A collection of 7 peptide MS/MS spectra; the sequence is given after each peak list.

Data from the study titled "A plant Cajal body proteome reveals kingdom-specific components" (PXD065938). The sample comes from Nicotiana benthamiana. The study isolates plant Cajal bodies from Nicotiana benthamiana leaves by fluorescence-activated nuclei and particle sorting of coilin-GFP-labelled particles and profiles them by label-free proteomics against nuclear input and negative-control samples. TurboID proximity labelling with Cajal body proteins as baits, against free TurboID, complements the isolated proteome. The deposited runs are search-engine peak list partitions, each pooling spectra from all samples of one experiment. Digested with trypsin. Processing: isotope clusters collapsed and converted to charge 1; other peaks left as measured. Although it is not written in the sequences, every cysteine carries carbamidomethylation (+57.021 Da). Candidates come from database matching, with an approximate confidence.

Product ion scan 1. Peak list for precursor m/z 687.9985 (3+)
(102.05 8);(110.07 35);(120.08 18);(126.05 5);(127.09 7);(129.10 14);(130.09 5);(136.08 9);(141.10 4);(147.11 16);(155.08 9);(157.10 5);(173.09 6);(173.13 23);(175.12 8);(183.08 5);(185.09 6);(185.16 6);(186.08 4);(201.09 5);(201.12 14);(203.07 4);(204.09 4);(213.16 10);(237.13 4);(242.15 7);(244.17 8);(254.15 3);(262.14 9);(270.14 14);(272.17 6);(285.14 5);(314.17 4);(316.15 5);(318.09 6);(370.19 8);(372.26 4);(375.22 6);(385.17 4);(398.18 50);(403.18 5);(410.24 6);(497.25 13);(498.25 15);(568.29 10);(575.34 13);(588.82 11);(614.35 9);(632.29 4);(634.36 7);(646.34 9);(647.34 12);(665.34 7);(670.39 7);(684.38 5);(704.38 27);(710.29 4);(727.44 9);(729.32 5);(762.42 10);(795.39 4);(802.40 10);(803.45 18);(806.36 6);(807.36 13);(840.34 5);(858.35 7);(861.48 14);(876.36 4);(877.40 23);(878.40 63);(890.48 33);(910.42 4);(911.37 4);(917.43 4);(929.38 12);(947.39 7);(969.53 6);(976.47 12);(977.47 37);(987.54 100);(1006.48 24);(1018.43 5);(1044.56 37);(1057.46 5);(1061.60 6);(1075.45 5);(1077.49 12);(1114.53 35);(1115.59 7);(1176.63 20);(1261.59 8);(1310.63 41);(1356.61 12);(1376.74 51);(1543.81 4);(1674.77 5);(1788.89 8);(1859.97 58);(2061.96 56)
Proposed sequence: EAEEKDSSAAGPSVESLLDK (99%)
Modifications: none
Bonds covered: 12 of 19
Matched peaks:
102.05	a1
129.10	y1-18
130.09	y1-17
147.11	y1
173.09	a2
183.08	b2-18
201.09	b2
262.14	y2
285.14	b5-18^2
316.15	int(SVE)
375.22	y3
403.18	int(SVES)
575.34	y5
704.38	y6
803.45	y7
858.35	b8-18
876.36	b8
890.48	y8
929.38	b9-18
947.39	b9
969.53	y9-18
987.54	y9
1018.43	b10
1044.56	y10
1075.45	b11
1115.59	y11

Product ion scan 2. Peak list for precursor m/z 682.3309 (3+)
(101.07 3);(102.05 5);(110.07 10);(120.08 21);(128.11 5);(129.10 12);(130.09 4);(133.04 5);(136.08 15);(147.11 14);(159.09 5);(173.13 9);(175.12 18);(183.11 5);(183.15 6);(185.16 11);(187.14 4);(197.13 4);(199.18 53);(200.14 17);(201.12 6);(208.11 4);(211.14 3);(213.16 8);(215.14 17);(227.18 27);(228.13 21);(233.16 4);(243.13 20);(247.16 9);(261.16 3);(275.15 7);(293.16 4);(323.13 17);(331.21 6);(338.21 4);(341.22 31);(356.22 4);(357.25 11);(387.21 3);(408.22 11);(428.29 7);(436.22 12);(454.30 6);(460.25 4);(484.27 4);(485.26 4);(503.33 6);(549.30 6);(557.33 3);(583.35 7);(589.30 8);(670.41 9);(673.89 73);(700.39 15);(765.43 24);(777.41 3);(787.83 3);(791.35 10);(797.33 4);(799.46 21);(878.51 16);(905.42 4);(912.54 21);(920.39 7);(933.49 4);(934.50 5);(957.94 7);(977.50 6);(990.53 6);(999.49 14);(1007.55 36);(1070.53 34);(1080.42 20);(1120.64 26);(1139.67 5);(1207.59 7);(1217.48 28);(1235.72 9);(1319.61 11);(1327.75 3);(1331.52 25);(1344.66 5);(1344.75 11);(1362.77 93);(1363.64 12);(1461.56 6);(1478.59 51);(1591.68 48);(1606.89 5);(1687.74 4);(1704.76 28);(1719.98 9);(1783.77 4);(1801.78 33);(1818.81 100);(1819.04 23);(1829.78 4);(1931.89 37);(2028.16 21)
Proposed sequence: ILNLLFNHCESDEEGVR (99%)
Modifications: only the fixed ones
Bonds covered: 14 of 16
Matched peaks:
102.05	imm E
110.07	imm H
120.08	imm F
133.04	imm C(cam)
175.12	y1
199.18	a2
200.14	int(LN-28)
227.18	b2
228.13	int(LN)
233.16	int(LF-28)
261.16	int(LF)
331.21	y3
341.22	b3
454.30	b4
460.25	y4
589.30	y5
787.83	y13-17^2
791.35	y7
920.39	y8
957.94	y16-17^2
1080.42	y9
1217.48	y10
1331.52	y11
1461.56	y12-17
1478.59	y12
1591.68	y13
1687.74	y14-17
1704.76	y14
1801.78	y15-17
1818.81	y15
1931.89	y16

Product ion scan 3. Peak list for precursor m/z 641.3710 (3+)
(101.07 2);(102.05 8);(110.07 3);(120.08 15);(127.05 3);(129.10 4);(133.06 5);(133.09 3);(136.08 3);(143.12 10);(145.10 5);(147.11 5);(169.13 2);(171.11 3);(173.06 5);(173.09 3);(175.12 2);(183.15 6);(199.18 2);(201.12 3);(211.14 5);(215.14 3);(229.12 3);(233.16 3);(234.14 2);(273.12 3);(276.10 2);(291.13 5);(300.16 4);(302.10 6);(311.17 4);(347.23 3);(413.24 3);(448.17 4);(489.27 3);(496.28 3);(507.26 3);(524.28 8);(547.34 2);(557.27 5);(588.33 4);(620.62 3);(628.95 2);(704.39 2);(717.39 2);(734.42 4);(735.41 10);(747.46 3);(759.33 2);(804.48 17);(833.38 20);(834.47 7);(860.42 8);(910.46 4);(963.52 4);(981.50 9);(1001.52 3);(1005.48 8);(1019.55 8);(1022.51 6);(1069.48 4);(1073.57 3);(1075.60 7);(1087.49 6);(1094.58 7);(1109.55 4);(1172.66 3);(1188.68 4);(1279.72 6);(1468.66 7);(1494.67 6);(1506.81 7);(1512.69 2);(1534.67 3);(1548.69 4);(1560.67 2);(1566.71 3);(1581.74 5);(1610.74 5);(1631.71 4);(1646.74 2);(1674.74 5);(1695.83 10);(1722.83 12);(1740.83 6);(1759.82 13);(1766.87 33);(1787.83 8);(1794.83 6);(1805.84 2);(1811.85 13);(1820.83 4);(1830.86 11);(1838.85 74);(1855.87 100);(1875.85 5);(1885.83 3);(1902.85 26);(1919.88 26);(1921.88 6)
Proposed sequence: VGGPVNPLLGDVGLSTVISK (90%)
Modifications: none
Bonds covered: 11 of 19
Matched peaks:
129.10	a2
147.11	y1
215.14	y4-17^2
234.14	y2
311.17	b4
347.23	y3
507.26	b6-17
524.28	b6
547.34	y5
717.39	b8-17
734.42	b8
747.46	y7
804.48	y8
1019.55	b11
1075.60	y11
1188.68	y12

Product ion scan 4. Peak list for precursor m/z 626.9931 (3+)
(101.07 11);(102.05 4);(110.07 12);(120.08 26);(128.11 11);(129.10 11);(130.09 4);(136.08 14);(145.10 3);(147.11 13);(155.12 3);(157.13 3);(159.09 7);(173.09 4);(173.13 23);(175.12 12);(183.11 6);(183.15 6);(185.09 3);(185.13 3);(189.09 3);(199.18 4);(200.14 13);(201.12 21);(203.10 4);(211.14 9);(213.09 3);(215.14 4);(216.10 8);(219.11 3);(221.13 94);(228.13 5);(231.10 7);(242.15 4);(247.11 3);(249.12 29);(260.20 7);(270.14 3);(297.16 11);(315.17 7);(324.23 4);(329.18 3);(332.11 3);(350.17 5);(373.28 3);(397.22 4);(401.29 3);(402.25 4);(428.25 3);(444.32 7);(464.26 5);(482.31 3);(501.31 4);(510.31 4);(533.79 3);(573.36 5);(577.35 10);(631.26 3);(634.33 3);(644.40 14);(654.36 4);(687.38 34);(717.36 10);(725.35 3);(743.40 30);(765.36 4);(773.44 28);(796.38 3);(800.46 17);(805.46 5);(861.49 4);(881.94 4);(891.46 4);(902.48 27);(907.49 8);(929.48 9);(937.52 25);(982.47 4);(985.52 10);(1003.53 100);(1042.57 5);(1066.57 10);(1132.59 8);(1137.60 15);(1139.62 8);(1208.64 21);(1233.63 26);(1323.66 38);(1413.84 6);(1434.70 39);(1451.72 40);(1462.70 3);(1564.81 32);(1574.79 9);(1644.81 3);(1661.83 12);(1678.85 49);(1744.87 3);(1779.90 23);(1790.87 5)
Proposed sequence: VTNLQDAAEHIGEVLNR (99%)
Modifications: none
Bonds covered: 14 of 16
Matched peaks:
101.07	imm Q
102.05	imm E
110.07	imm H
173.13	a2
175.12	y1
183.11	b2-18
201.12	b2
297.16	b3-18
315.17	b3
329.18	int(TNL)
402.25	y3
428.25	b4
501.31	y4
533.79	y9^2
687.38	y6
717.36	y13-18^2
725.35	b7-17
796.38	b8-17
800.46	y7
881.94	y16-17^2
937.52	y8
1066.57	y9
1137.60	y10
1208.64	y11
1323.66	y12
1434.70	y13-17
1451.72	y13
1564.81	y14
1661.83	y15-17
1678.85	y15
1779.90	y16

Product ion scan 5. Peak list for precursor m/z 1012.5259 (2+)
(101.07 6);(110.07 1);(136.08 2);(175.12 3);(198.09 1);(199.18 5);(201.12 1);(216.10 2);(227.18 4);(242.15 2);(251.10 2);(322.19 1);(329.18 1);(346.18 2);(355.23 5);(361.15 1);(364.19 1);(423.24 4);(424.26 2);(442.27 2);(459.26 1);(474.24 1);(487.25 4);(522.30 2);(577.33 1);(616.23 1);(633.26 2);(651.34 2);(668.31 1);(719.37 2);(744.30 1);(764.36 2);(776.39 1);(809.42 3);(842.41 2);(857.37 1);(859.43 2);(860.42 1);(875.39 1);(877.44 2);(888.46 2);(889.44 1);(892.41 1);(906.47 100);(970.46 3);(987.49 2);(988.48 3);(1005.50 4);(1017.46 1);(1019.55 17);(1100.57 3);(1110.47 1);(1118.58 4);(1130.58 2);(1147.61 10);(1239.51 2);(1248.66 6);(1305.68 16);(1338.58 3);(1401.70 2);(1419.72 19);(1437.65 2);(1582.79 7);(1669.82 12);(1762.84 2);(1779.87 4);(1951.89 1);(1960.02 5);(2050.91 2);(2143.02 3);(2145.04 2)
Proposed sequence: ILQSYNGTQIPGTEVTFR (99%)
Modifications: none
Bonds covered: 15 of 17
Matched peaks:
101.07	imm Q
136.08	imm Y
175.12	y1
198.09	int(QS-18)
199.18	a2
201.12	int(VT)
216.10	int(QS)
227.18	b2
242.15	int(LQ)
251.10	int(SY)
322.19	y2
329.18	int(LQS)
355.23	b3
423.24	y3
424.26	b4-18
442.27	b4
522.30	y4
651.34	y5
719.37	b6
776.39	b7
809.42	y7
859.43	b8-18
860.42	b8-17
877.44	b8
888.46	y8-18
889.44	y8-17
906.47	y8
987.49	b9-18
988.48	b9-17
1005.50	b9
1019.55	y9
1100.57	b10-18
1118.58	b10
1130.58	y10-17
1147.61	y10
1248.66	y11
1305.68	y12
1419.72	y13
1582.79	y14
1669.82	y15
1779.87	y16-18

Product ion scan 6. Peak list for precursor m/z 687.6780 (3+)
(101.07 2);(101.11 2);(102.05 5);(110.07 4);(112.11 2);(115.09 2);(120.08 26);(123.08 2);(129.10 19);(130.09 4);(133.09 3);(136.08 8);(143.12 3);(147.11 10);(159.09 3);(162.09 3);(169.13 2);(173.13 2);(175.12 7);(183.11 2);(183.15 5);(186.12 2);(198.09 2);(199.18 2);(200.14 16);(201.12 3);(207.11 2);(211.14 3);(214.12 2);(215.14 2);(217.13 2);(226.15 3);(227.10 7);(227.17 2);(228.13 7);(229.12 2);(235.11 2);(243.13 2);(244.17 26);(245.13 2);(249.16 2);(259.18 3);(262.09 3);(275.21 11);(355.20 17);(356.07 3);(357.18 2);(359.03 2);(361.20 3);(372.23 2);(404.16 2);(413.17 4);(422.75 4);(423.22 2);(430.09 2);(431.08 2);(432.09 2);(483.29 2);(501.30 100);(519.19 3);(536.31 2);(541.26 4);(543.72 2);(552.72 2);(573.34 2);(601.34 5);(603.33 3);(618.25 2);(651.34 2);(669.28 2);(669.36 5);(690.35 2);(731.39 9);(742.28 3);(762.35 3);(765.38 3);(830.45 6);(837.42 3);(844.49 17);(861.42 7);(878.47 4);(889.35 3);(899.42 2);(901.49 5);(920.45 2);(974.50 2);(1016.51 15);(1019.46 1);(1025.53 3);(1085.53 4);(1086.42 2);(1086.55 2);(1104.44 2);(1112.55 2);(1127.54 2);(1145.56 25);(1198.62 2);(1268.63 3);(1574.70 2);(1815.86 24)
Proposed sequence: CHESIDFNTLPFLSGVPK (90%)
Modifications: only the fixed ones
Bonds covered: 6 of 17
Matched peaks:
101.11	imm K
102.05	imm E
110.07	imm H
120.08	imm F
129.10	y1-18
130.09	y1-17
147.11	y1
226.15	y2-18
244.17	y2
422.75	y8^2
543.72	b9-18^2
552.72	b9^2
742.28	b6
844.49	y8
889.35	b7
1086.42	b9-18
1104.44	b9

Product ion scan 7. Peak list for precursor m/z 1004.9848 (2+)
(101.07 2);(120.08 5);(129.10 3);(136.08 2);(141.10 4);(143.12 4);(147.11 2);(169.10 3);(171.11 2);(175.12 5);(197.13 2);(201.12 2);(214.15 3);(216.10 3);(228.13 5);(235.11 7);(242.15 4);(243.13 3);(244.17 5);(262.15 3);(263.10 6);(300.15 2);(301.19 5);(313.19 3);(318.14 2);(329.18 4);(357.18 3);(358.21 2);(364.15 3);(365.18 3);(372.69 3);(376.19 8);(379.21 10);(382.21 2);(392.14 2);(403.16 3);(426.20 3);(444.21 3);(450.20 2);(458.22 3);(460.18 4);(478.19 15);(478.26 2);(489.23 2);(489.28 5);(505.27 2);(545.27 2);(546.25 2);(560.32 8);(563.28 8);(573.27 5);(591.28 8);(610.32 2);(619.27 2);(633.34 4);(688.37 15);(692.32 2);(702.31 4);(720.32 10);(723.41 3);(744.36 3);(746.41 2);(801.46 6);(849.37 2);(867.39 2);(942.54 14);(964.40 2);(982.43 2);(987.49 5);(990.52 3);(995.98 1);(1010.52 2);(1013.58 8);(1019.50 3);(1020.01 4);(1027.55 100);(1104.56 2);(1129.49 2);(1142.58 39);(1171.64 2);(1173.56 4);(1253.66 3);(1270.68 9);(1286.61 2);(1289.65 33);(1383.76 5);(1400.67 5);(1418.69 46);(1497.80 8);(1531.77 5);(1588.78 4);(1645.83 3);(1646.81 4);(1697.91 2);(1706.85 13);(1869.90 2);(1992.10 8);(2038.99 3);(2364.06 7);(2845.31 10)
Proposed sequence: DFTGGIEFDPEIQALNSR (99%)
Modifications: none
Bonds covered: 14 of 17
Matched peaks:
101.07	imm Q
120.08	imm F
143.12	int(GI-28)
171.11	int(GI)
175.12	y1
214.15	int(IQ-28)
216.10	int(TGG)
228.13	int(LN)
235.11	a2
242.15	int(IQ)
243.13	int(IE)
262.15	y2
263.10	b2
300.15	int(GIE)
313.19	int(IQA)
329.18	int(TGGI)
357.18	int(GGIE)
364.15	b3
376.19	y3
392.14	int(EFD)
403.16	b4-18
450.20	a5
460.18	b5-18
478.19	b5
489.28	y4
505.27	y9-18^2
560.32	y5
563.28	y10-17^2
573.27	b6-18
591.28	b6
688.37	y6
692.32	a7
702.31	b7-18
720.32	b7
801.46	y7
849.37	b8-18
867.39	b8
964.40	b9-18
995.98	precursor-18^2
1010.52	y9-17
1027.55	y9
1142.58	y10
1289.65	y11
1418.69	y12
1531.77	y13
1645.83	y15